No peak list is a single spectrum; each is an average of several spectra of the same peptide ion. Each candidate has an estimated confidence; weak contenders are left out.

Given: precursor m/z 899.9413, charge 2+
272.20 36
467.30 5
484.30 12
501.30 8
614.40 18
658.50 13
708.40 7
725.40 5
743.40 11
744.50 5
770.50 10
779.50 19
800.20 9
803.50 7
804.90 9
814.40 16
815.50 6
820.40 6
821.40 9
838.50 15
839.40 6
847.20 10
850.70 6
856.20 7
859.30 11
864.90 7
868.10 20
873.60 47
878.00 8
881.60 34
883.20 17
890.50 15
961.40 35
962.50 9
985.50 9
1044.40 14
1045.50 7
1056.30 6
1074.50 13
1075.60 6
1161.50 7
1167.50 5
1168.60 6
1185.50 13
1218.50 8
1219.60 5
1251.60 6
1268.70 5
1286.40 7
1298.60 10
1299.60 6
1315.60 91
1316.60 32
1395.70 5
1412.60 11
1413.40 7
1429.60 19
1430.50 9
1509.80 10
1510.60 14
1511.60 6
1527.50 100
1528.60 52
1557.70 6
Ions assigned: 272.20 [y2 +PR] | 501.30 [y4 +ND] | 614.40 [y5 +L] | 743.40 [y6 +E] | 814.40 [y7 +A] | 961.40 [y8 +M[+15.9949]] | 1074.50 [y9 +I] | 1161.50 [y10 +S] | 1218.50 [y11 +G] | 1315.60 [y12 +P] | 658.50 [y12++] | 1429.60 [y13 +N] | 1557.70 [y14 +Q] | 779.50 [y14++] | 484.30 [b4] | 838.50 [b8] | 985.50 [b9 +M[+15.9949]] | 1185.50 [b11 +AE] | 1298.60 [b12 +L] | 1412.60 [b13 +N] | 1527.50 [b14 +D] | 770.50 [y14-H2O++] | 467.30 [b4-NH3] | 708.40 [b7-NH3] | 820.40 [b8-H2O] | 821.40 [b8-NH3] | 1167.50 [b11-H2O] | 1168.60 [b11-NH3] | 1395.70 [b13-NH3] | 1509.80 [b14-H2O] | 1510.60 [b14-NH3] | 744.50 [y6 isotope] | 815.50 [y7 isotope] | 839.40 [b8 isotope] | 962.50 [y8 isotope] | 1075.60 [y9 isotope] | 1219.60 [y11 isotope] | 1299.60 [b12 isotope] | 1316.60 [y12 isotope] | 1413.40 [b13 isotope] | 1430.50 [y13 isotope] | 1511.60 [b14-NH3 isotope] | 1528.60 [b14 isotope]
What it could be:
1. IQQNPGSIM[+15.9949]AELNDPR (prob. 0.99)
PTMs: oxidation on M9
Matched intensity: 73%
Bond coverage: 13 of 15
Protein: Heat shock protein sti1 homolog (sti1, Q9USI5)
Taxon: Schizosaccharomyces pombe

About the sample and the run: Species sampled: Schizosaccharomyces pombe. The method of fragmentation was CID. The fragment scans are low resolution (about ±0.5 m/z).